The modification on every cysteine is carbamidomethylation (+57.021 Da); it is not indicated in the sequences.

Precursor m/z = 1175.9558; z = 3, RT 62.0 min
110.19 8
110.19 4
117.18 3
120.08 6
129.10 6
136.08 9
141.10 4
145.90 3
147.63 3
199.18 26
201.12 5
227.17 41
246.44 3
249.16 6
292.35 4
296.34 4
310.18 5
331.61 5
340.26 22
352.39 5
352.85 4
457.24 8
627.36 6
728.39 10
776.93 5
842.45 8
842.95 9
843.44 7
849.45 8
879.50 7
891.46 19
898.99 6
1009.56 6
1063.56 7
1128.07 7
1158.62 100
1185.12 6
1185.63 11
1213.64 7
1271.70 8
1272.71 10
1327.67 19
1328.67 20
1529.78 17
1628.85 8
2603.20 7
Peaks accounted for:
* 310.18 = y2 +YK
* 457.24 = y3 +F
* 728.39 = y6 +TGL
* 891.46 = y7 +Y
* 1158.62 = y10 +PAV
* 1271.70 = y11 +L
* 1529.78 = y13 +EE
* 1628.85 = y14 +V
* 227.17 = b2 +LL
* 340.26 = b3 +L
* 1327.67 = b11
* 1063.56 = b18^2
* 1128.07 = b19^2 +E
* 129.10 = y1-H2O
* 199.18 = a2
* 201.12 = TV internal
* 120.08 = immonium F
* 136.08 = immonium Y
* 1272.71 = y11 M+1
* 1328.67 = b11 M+1
Peptide call: LLLYGYREGFDKIDLTVEELPAVYTGLFYK
How sure: 99%
PTMs: none
Elemental formula: C169H253N35O47
Monoisotopic mass: 3524.8483 Da
Matched intensity: 70%
Bonds covered: 12 of 29

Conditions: The sample material stems from Homo sapiens. The proteins underwent trypsin digestion. The peptide ions were fragmented by HCD.